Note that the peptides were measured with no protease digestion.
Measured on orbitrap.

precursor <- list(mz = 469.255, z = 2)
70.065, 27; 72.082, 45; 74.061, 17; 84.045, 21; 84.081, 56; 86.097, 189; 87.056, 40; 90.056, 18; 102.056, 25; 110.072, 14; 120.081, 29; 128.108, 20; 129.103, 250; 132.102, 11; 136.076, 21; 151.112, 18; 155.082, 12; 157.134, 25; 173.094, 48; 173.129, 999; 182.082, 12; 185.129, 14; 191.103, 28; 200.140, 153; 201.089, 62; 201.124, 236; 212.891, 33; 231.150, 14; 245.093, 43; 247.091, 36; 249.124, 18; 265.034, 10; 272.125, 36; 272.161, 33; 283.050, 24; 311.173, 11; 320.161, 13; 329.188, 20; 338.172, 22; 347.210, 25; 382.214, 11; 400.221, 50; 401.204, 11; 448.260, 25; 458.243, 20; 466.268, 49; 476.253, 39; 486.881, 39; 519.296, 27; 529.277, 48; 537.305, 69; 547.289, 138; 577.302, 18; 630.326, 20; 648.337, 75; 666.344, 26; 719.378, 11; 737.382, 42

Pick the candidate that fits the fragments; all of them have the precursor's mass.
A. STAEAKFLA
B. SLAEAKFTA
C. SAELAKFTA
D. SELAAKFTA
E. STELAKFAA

It's B: SLAEAKFTA.

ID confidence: very high
Peak labels: 90.056: y1 +A; 191.103: y2 +T; 338.172: y3 +F; 466.268: y4 +K; 537.305: y5 +A; 666.344: y6 +E; 737.382: y7 +A; 201.124: b2 +SL; 272.161: b3 +A; 401.204: b4 +E; 173.094: y2-H2O; 320.161: y3-H2O; 448.260: y4-H2O; 519.296: y5-H2O; 648.337: y6-H2O; 719.378: y7-H2O; 173.129: a2; 157.134: int(LA-CO); 185.129: int(LA); 200.140: int(AK); 201.089: int(AE); 249.124: int(FT); 272.125: int(AEA); 347.210: int(AKF); 400.221: int(AEAK); 476.253: int(EAKF); 74.061: imm. T; 84.045: imm. E-H2O; 84.081: imm. K-NH3; 86.097: imm. L/I; 102.056: imm. E; 120.081: imm. F